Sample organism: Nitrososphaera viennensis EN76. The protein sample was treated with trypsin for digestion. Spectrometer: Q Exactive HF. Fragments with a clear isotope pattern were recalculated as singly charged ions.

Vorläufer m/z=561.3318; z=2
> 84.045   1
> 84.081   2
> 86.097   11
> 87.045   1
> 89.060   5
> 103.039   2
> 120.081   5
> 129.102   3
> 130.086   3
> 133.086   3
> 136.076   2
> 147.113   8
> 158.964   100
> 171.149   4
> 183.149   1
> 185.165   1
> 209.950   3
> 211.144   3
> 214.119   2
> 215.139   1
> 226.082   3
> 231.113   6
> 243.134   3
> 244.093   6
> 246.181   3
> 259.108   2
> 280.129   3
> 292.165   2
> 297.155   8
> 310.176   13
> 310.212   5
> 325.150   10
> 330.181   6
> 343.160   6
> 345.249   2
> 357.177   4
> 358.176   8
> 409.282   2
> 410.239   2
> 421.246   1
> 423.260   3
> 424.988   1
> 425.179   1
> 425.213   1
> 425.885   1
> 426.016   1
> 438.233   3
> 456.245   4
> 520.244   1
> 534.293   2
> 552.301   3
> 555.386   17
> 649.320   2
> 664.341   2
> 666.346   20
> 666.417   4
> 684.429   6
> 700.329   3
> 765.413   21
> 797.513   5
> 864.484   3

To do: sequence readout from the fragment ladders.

With m/z 561.3318 and charge 2+, the precursor has a neutral mass of 1120.649 Da.

Start at 19.018 (water plus a proton) and follow the y series from the C-terminus:
y1 147.113: +128.095 = K
y2 246.181: +99.068 = V
y3 345.249: +99.068 = V
y5 555.386: +210.137 = possibly L/I + P
y6 684.429: +129.043 = E
y7 797.513: +113.084 = L/I
From the end of the y ladder to the whole peptide (MH+): 324.14 = residues left unassigned

b series, read from the N-terminus, beginning at a proton (1.007):
b 226.082: +225.075 = residues left unassigned
b 325.150: +99.068 = V
b 438.233: +113.083 = L/I

Result: <225.075>VLE<210.137>VVK, incomplete where a mass is shown. Mass does not tell L from I, so L stands for either.

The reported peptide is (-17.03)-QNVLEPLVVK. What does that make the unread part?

225.075 = (-17.03)-QN (calculated 225.075)
210.137 = PL (calculated 210.137)
Peptide mass: 1120.649 Da (calculated).

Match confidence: 0.99
Fragment assignments: 84.05 (a1); 84.08 (Imm-K-NH3); 86.10 (Imm-L/I); 129.10 (y1-H2O); 130.09 (y1-NH3); 147.11 (y1); 226.08 (b2); 246.18 (y2); 297.16 (a3); 310.21 (internal PLV); 325.15 (b3); 345.25 (y3); 409.28 (internal PLVV); 410.24 (a4); 438.23 (b4); 456.25 (internal NVLE); 555.39 (y5); 666.42 (y6-H2O); 684.43 (y6); 797.51 (y7)